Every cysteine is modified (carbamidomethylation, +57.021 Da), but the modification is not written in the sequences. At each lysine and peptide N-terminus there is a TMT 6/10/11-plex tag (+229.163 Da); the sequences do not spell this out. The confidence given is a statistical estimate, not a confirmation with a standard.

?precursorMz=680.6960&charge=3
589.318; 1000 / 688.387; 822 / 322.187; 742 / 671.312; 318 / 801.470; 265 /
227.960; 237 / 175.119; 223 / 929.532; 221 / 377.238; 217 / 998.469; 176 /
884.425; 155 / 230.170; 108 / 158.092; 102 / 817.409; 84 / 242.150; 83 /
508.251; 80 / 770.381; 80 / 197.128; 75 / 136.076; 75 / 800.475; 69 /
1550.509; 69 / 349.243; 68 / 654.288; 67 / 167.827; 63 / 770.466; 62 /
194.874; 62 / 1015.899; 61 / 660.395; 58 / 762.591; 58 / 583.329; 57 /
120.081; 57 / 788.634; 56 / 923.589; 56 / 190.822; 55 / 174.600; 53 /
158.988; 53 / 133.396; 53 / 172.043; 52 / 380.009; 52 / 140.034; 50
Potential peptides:
  FPDVLQLNNVYADFR (0.99)
Precursor error: -0.9 ppm
Species: Drosophila melanogaster
Precursor neutral mass: 2039.066 Da
Stretches of unproven order: P2-D3, A12-D13
Fragment assignments: 120.081 [imm. F], 136.076 [imm. Y], 158.092 [y1-NH3], 175.119 [y1], 230.170 [cleaved tag], 242.150 [LQ internal], 322.187 [y2], 349.243 [a1], 377.238 [b1], 508.251 [y4], 589.318 [b3], 654.288 [y5-NH3], 660.395 [a4], 671.312 [y5], 688.387 [b4], 770.381 [y6], 801.470 [b5], 884.425 [y7], 929.532 [b6], 998.469 [y8]

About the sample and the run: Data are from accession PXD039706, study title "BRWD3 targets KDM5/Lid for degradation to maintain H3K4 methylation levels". Sample species: Drosophila melanogaster. The sample: material: embryos; time: 18-24 h after egg laying; extract: anti-HA immunoprecipitation; mixed conditions: BRWD3-HA IP and Oregon-R control IP, 3 replicates each. Protein digestion was performed with trypsin. The peptide ions were fragmented by HCD; the mass spectrometer was Orbitrap Fusion.